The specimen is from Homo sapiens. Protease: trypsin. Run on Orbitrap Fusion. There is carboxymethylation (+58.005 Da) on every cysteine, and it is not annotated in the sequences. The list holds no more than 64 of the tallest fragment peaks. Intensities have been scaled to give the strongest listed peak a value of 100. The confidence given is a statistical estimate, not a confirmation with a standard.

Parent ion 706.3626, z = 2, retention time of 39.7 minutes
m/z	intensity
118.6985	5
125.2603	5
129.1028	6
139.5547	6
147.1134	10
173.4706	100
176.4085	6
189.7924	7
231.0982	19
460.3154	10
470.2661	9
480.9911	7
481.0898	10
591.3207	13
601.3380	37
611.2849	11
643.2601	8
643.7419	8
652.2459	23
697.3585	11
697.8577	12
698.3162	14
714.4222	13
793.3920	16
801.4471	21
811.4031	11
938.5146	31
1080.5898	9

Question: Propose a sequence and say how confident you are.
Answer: TETAAHSLPQQTK
Probability correct: 0.99

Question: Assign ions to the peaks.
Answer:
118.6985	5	?
125.2603	5	?
129.1028	6	y1-H2O
139.5547	6	?
147.1134	10	y1
173.4706	100	?
176.4085	6	?
189.7924	7	?
231.0982	19	b2
460.3154	10	?
470.2661	9	?
480.9911	7	?
481.0898	10	?
591.3207	13	y11++
601.3380	37	y5
611.2849	11	b6
643.2601	8	?
643.7419	8	?
652.2459	23	?
697.3585	11	precursor-H2O++
697.8577	12	precursor-NH3++
698.3162	14	b7
714.4222	13	y6
793.3920	16	b8-H2O
801.4471	21	y7
811.4031	11	b8
938.5146	31	y8
1080.5898	9	y10

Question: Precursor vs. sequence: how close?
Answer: From the calculated m/z, 706.3624, an error of +0.2 ppm follows.